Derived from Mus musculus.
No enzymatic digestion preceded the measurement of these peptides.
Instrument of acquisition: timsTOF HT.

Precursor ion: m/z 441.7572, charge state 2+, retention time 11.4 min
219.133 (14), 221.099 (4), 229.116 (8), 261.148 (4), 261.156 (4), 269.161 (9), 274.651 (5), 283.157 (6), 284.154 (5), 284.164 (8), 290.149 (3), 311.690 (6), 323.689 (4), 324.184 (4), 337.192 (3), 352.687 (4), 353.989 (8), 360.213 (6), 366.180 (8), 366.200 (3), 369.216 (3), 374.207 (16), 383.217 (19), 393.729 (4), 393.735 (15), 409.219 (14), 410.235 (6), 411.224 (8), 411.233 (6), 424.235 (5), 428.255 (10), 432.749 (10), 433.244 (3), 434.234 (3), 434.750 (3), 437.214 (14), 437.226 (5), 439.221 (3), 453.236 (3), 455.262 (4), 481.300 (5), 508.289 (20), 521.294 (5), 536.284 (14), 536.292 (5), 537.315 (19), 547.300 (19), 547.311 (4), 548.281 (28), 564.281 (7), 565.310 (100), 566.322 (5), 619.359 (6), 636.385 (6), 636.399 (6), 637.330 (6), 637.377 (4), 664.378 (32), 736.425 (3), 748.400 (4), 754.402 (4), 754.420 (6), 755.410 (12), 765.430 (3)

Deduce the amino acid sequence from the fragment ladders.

The precursor is at m/z 441.7572, its charge is 2+, and its neutral mass is 881.500 Da.

y series, read from the C-terminus, starting from water plus a proton (19.018):
y2 219.133: +200.115 = perhaps L/I + S, or T + V (order unknown)
y4 455.262: +236.129 = perhaps H + V (order unknown)
y? 754.402: +299.140 = an unread stretch
Spacing between the final y ion and MH+: 128.11 = K

b series read N-terminus first; origin at a proton (1.007):
b? 428.255: +427.248 = an unread stretch
b? 565.310: +137.055 = H
b? 664.378: +99.068 = V
b? 765.430: +101.052 = T
What remains between the final b ion and the whole peptide (MH+, less water)? 99.07 = V

Reading, N- to C-terminus: K<gap 299.140>HVTV (unresolved stretches are given as masses).

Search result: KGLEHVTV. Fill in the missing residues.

GLE weighs 299.148, for the gap of 299.140.
The peptide's calculated mass is 881.497 Da.

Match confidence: very likely
Peak assignments:
| m/z | ion |
|---|---|
| 219.133 | y2 |
| 455.262 | y4 |
| 754.402 | y7 |
| 428.255 | b4 |
| 565.310 | b5 |
| 283.157 | b5 2+ |
| 664.378 | b6 |
| 765.430 | b7 |
| 383.217 | b7 2+ |
| 410.235 | b4-H2O |
| 411.224 | b4-NH3 |
| 547.300 | b5-H2O |
| 548.281 | b5-NH3 |
| 323.689 | b6-H2O 2+ |
| 324.184 | b6-NH3 2+ |
| 748.400 | b7-NH3 |
| 374.207 | b7-H2O 2+ |
| 537.315 | a5 |
| 636.385 | a6 |
| 432.749 | parent-H2O 2+ |
| 433.244 | parent-NH3 2+ |
| 366.180 | EHV internal |
| 437.214 | GLEH internal |